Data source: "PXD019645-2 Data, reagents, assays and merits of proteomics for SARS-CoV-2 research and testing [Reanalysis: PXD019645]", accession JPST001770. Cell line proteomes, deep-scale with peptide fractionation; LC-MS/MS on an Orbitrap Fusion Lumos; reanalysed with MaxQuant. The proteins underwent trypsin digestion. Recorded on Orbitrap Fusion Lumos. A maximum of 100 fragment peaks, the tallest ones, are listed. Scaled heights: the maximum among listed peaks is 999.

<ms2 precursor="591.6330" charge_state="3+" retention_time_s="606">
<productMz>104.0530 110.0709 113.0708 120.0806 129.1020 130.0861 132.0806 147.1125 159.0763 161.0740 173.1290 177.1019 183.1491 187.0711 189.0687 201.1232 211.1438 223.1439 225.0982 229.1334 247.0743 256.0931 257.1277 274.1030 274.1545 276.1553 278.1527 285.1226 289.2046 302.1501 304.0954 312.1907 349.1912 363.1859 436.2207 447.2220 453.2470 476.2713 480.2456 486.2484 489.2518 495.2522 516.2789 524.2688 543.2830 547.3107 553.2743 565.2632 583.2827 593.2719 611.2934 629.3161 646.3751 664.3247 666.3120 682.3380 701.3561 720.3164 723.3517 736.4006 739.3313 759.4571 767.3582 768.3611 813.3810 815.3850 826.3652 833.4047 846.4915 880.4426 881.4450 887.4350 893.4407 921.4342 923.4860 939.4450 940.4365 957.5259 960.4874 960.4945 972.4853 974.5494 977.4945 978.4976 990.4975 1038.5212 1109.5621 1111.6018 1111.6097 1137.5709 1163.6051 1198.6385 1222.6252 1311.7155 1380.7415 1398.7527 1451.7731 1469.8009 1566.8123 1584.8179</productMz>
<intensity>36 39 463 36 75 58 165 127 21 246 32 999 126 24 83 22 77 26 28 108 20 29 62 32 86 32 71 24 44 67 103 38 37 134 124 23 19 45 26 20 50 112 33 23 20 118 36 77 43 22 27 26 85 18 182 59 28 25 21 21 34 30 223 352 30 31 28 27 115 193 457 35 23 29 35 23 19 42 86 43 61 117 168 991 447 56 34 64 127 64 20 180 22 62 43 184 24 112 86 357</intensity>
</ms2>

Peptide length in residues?
The peptide is 17 residues long.

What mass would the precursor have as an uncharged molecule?
1771.877 Da, from (m/z − 1.00728) × 3.

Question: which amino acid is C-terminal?
That is lysine (K).

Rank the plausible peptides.
GMDASLSHQSLVALSEK - 99%

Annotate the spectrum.
104.0530: imm. M, 110.0709: imm. H, 129.1020: y1-H2O, 130.0861: y1-NH3, 147.1125: y1, 161.0740: a2, 189.0687: b2, 256.0931: int. DAS-H2O, 274.1030: int. DAS, 274.1545: y5(2+), 276.1553: y2, 304.0954: b3, 363.1859: y3, 476.2713: y4, 547.3107: y5, 646.3751: y6, 759.4571: y7, 846.4915: y8, 957.5259: y9-NH3, 974.5494: y9, 1111.6097: y10, 1198.6385: y11, 1311.7155: y12, 1380.7415: y13-H2O, 1398.7527: y13, 1451.7731: y14-H2O, 1469.8009: y14, 1566.8123: y15-H2O, 1584.8179: y15